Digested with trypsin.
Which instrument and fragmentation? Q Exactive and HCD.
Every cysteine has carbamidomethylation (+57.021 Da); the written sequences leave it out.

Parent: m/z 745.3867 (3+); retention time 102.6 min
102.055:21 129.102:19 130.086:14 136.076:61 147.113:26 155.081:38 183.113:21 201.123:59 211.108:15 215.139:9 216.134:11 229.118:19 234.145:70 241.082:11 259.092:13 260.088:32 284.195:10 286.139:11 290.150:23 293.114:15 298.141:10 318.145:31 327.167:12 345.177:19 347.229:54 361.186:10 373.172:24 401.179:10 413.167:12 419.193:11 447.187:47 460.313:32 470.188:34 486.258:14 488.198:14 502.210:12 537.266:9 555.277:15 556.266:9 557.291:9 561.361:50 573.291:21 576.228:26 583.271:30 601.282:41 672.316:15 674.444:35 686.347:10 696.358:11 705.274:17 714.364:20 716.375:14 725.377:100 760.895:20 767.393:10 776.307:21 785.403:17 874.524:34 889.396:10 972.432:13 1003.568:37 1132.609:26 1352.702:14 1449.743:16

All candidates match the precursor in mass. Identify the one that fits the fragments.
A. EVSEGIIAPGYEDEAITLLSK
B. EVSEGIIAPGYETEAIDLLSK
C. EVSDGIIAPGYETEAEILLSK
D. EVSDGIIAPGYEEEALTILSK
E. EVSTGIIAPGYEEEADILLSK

Final answer: D, EVSDGIIAPGYEEEALTILSK. How many b and y ions match? 9 for A, 6 for B, 15 for C, 18 for D and 5 for E.

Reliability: 0.99
Assignments: 102.055 = a1 | 129.102 = y1-H2O | 130.086 = y1-NH3 | 136.076 = imm. Y | 147.113 = y1 | 155.081 = internal PG | 201.123 = a2 | 211.108 = b2-H2O | 215.139 = internal LT | 216.134 = y2-H2O | 229.118 = b2 | 234.145 = y2 | 241.082 = internal EE-H2O | 259.092 = internal EE | 260.088 = internal SDG | 284.195 = internal GII | 286.139 = internal DGI | 293.114 = internal YE | 298.141 = b3-H2O | 318.145 = internal PGY | 347.229 = y3 | 373.172 = internal SDGI | 413.167 = b4-H2O | 447.187 = internal PGYE | 460.313 = y4 | 470.188 = b5-H2O | 488.198 = b5 | 561.361 = y5 | 573.291 = a6 | 576.228 = internal PGYEE | 583.271 = b6-H2O | 601.282 = b6 | 674.444 = y6 | 696.358 = b7-H2O | 705.274 = internal PGYEEE | 714.364 = b7 | 716.375 = y13-H2O++ | 725.377 = y13++ | 760.895 = y14++ | 767.393 = b8-H2O | 785.403 = b8 | 874.524 = y8 | 1003.568 = y9 | 1132.609 = y10 | 1352.702 = y12 | 1449.743 = y13